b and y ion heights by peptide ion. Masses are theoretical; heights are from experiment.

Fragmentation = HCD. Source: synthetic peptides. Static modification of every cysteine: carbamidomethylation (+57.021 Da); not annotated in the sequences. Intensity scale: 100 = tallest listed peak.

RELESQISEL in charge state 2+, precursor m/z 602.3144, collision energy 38
(132.102, 17) y1; (261.145, 3) y2; (286.151, 4) b2; (308.158, 3) b5(2+); (348.177, 2) y3;
(399.235, 9) b3; (528.278, 36) b4; (615.310, 23) b5; (743.368, 100) b6; (856.452, 13) b7;
(943.484, 10) b8; (1072.527, 9) b9

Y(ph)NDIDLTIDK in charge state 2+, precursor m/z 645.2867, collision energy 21
(147.113, 19) y1; (262.140, 35) y2; (358.080, 77) b2; (375.224, 23) y3; (473.107, 54) b3;
(476.271, 62) y4; (586.191, 30) b4; (589.356, 36) y5; (701.218, 19) b5; (704.383, 100) y6;
(814.302, 9) b6; (817.467, 41) y7; (932.494, 87) y8; (1028.434, 7) b8; (1046.536, 8) y9

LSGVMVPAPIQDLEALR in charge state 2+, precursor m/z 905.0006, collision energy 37
(175.119, 7) y1; (201.123, 4) b2; (258.145, 6) b3; (288.203, 1) y2; (357.213, 8) b4;
(359.240, 7) y3; (488.254, 5) b5; (527.798, 4) y9(2+); (601.367, 21) y5; (716.394, 3) y6;
(844.452, 5) y7; (957.536, 2) y8; (1054.589, 13) y9; (1125.626, 4) y10; (1222.679, 100) y11;
(1321.747, 9) y12; (1452.788, 7) y13

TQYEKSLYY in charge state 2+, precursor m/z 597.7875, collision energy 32
(182.081, 62) y1; (230.114, 100) b2; (345.145, 33) y2; (393.177, 12) b3; (522.219, 9) b4;
(650.314, 5) b5; (673.356, 20) y5; (737.346, 16) b6; (802.398, 16) y6; (850.430, 18) b7;
(965.461, 40) y7; (1013.494, 6) b8

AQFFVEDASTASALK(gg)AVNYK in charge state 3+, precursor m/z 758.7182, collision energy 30
(147.113, 9) y1; (200.103, 100) b2; (310.176, 12) y2; (347.171, 32) b3; (424.219, 22) y3;
(475.277, 6) y7(2+); (494.240, 5) b4; (523.287, 14) y4; (554.311, 4) y9(2+); (589.830, 3) y10(2+);
(594.325, 31) y5; (640.354, 10) y11(2+); (683.870, 2) y12(2+); (719.388, 5) y13(2+); (776.902, 4) y14(2+);
(836.462, 26) y6; (841.423, 16) y15(2+); (890.957, 12) y16(2+); (949.547, 19) y7; (964.492, 6) y17(2+);
(1020.584, 17) y8; (1038.026, 6) y18(2+); (1107.616, 27) y9; (1178.653, 18) y10; (1279.700, 12) y11;
(1366.733, 12) y12; (1437.770, 3) y13; (1552.797, 4) y14; (1681.839, 3) y15

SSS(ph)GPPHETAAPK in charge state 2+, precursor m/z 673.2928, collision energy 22
(147.113, 5) y1; (175.071, 4) b2; (244.166, 56) y2; (315.203, 10) y3; (342.070, 8) b3;
(386.240, 6) y4; (474.251, 10) y9(2+); (487.287, 12) y5; (502.762, 100) y10(2+); (586.261, 42) y11(2+);
(616.330, 6) y6; (629.777, 5) y12(2+); (730.256, 7) b7; (850.442, 8) y8; (859.298, 11) b8;
(947.495, 11) y9; (960.346, 5) b9; (1004.516, 27) y10; (1031.383, 6) b10; (1102.420, 45) b11

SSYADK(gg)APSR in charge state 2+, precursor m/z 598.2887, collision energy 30
(175.071, 12) b2; (175.119, 6) y1; (262.151, 4) y2; (336.693, 5) y5(2+); (338.135, 24) b3;
(359.204, 65) y3; (394.206, 8) y6(2+); (409.172, 10) b4; (429.725, 16) y7(2+); (430.241, 54) y4;
(511.257, 51) y8(2+); (524.199, 5) b5; (554.773, 9) y9(2+); (672.379, 41) y5; (766.337, 5) b6;
(787.406, 90) y6; (837.374, 9) b7; (858.443, 100) y7; (1021.506, 29) y8

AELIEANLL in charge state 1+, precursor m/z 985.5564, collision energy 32
(201.087, 41) b2; (245.186, 5) y2; (314.171, 100) b3; (359.229, 2) y3; (427.255, 24) b4;
(556.298, 13) b5; (559.309, 2) y5; (627.335, 14) b6; (741.378, 11) b7; (854.462, 16) b8

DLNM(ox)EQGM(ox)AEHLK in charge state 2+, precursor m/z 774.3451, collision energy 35
(147.113, 50) y1; (229.118, 80) b2; (260.197, 50) y2; (343.161, 85) b3; (397.256, 100) y3;
(465.229, 4) y8(2+); (490.197, 39) b4; (526.298, 30) y4; (597.336, 46) y5; (603.268, 15) y10(2+);
(619.239, 9) b5; (660.290, 15) y11(2+); (744.371, 15) y6; (801.392, 93) y7; (929.451, 30) y8;
(1058.494, 43) y9; (1205.529, 7) y10; (1319.572, 4) y11

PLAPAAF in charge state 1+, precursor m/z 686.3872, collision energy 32
(166.086, 9) y1; (211.144, 30) b2; (237.123, 16) y2; (282.181, 39) b3; (308.160, 6) y3;
(379.234, 8) b4; (405.213, 100) y4; (450.271, 14) b5; (476.250, 22) y5; (521.308, 17) b6

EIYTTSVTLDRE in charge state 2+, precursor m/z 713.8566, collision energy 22
(148.060, 4) y1; (243.134, 40) b2; (304.162, 7) y2; (406.197, 18) b3; (419.188, 22) y3;
(460.738, 2) y8(2+); (507.245, 15) b4; (511.262, 7) y9(2+); (532.273, 27) y4; (592.793, 45) y10(2+);
(608.293, 6) b5; (633.320, 100) y5; (640.330, 12) b11(2+); (649.335, 3) y11(2+); (695.325, 6) b6;
(732.389, 40) y6; (794.393, 3) b7; (819.421, 85) y7; (895.441, 3) b8; (920.468, 74) y8;
(1021.516, 66) y9; (1184.579, 82) y10

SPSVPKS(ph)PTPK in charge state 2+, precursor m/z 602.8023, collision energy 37
(147.113, 14) y1; (185.092, 55) b2; (244.166, 100) y2; (272.124, 53) b3; (345.213, 4) y3;
(371.193, 12) b4; (417.710, 13) y7(2+); (442.266, 37) y4; (468.245, 2) b5; (559.286, 4) y10(2+);
(596.340, 4) b6; (609.264, 7) y5; (834.412, 67) y7; (860.391, 2) b8; (933.481, 5) y8;
(1020.513, 9) y9

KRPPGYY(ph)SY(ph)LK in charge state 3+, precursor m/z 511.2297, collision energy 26
(147.113, 16) y1; (260.197, 5) y2; (285.203, 14) b2; (295.633, 2) y4(2+); (350.200, 8) b6(2+);
(417.148, 5) y5(2+); (471.715, 5) b7(2+); (498.679, 24) y6(2+); (503.227, 6) y3; (515.231, 2) b8(2+);
(536.330, 6) b5; (575.717, 12) y8(2+); (590.259, 26) y4; (624.243, 100) y9(2+); (636.746, 10) b9(2+);
(693.288, 16) b10(2+); (702.293, 46) y10(2+); (833.288, 25) y5; (996.352, 2) y6; (1053.373, 8) y7;
(1150.426, 3) y8

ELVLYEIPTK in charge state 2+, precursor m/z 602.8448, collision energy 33
(147.113, 14) y1; (243.134, 58) b2; (248.160, 7) y2; (342.202, 17) b3; (345.213, 100) y3;
(375.705, 2) y6(2+); (432.247, 2) y7(2+); (455.286, 1) b4; (458.297, 21) y4; (587.340, 19) y5;
(618.350, 3) b5; (750.403, 50) y6; (863.487, 41) y7; (962.556, 18) y8